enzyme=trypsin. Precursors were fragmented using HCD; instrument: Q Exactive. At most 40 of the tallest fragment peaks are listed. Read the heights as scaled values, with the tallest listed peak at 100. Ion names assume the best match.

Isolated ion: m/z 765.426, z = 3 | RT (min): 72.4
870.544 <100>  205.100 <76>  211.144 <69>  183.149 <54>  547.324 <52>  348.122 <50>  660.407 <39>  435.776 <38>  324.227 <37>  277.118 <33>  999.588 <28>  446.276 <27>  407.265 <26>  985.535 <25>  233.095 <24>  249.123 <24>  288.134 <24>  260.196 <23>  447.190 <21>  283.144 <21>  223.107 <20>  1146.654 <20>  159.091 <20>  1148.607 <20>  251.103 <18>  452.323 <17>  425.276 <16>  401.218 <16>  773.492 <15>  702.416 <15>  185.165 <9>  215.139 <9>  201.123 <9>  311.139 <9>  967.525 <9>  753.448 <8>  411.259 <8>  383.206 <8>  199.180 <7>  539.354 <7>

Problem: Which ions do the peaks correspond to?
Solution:
y2 +LK	260.196
y3 +W	446.276
y4 +T	547.324
y5 +L	660.407
y6 +L	773.492
y7 +P	870.544
y7++	435.776
y8 +E	999.588
y9 +F	1146.654
b2 +TM	233.095
b3 +D	348.122
b4 +V	447.190
b9	985.535
b10 +Y	1148.607
b9-H2O	967.525
a2	205.100
internal-PL-CO	183.149
internal-LS	201.123
internal-PL	211.144
internal-LT	215.139
internal-SY-CO	223.107
internal-FE-CO	249.123
internal-SY	251.103
internal-FE	277.118
internal-YF-CO	283.144
internal-TW	288.134
internal-YF	311.139
internal-PLL	324.227
internal-LTW-H2O	383.206
internal-LTW	401.218
internal-PLLS	411.259
internal-PLLT	425.276
internal-KPLL	452.323
imm(W)	159.091

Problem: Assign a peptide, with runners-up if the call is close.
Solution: TMDVKPLLSYFEPLLTWLK [0.99]

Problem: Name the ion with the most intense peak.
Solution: At m/z 870.544 the ion is y7, which denotes the last 7 residues (PLLTWLK), charge 1+.